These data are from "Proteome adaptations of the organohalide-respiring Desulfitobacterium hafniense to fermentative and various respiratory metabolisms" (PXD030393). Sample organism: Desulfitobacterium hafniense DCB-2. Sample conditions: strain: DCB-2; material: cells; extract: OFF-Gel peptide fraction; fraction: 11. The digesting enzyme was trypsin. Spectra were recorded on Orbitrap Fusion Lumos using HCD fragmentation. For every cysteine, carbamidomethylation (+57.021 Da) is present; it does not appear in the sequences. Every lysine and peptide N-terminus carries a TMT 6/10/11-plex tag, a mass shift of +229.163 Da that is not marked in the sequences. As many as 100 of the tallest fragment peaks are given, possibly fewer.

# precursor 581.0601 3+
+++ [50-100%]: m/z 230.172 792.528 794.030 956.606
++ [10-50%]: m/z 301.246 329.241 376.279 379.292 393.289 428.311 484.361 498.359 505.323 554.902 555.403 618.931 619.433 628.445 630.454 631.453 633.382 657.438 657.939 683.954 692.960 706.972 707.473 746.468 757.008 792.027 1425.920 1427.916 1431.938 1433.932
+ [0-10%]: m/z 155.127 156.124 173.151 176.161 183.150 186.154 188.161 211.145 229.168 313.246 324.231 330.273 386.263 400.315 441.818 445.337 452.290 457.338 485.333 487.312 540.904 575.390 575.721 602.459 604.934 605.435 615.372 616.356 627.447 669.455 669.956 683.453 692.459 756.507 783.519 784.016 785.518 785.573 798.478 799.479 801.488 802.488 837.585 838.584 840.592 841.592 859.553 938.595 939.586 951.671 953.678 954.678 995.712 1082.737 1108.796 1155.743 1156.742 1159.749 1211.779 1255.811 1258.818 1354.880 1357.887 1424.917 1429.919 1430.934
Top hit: VVKPLLQEK (99%)
Elemental formula: C73[13C]12H148N15[15N]3O19
Theoretical neutral mass: 1740.1482 Da
Error: +5.9 ppm
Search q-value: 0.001
From protein: histidine kinase (Dhaf_0916, B8FY92)
Protein's organism: Desulfitobacterium hafniense
Fragment assignments: {"230.172": "intact tag", "301.246": "a1", "324.231": "internal PLL", "329.241": "b1", "376.279": "y1", "393.289": "b3(2+)", "400.315": "a2", "428.311": "b2", "441.818": "b4(2+)", "452.290": "internal PLLQ", "487.312": "y2-18", "498.359": "b5(2+)", "505.323": "y2", "554.902": "b6(2+)", "555.403": "b6(2+) iso1", "575.390": "prec-17(3+)", "575.721": "prec-17(3+) iso1", "615.372": "y3-18", "616.356": "y3-17", "618.931": "b7(2+)", "619.433": "b7(2+) iso1", "633.382": "y3", "657.438": "y7(2+)", "657.939": "y7(2+) iso1", "683.453": "b8(2+)", "683.954": "b8(2+) iso1", "706.972": "y8(2+)", "707.473": "y8(2+) iso1", "746.468": "y4", "785.573": "b3", "859.553": "y5", "938.595": "y6-18", "939.586": "y6-17", "956.606": "y6", "995.712": "b5", "1108.796": "b6"}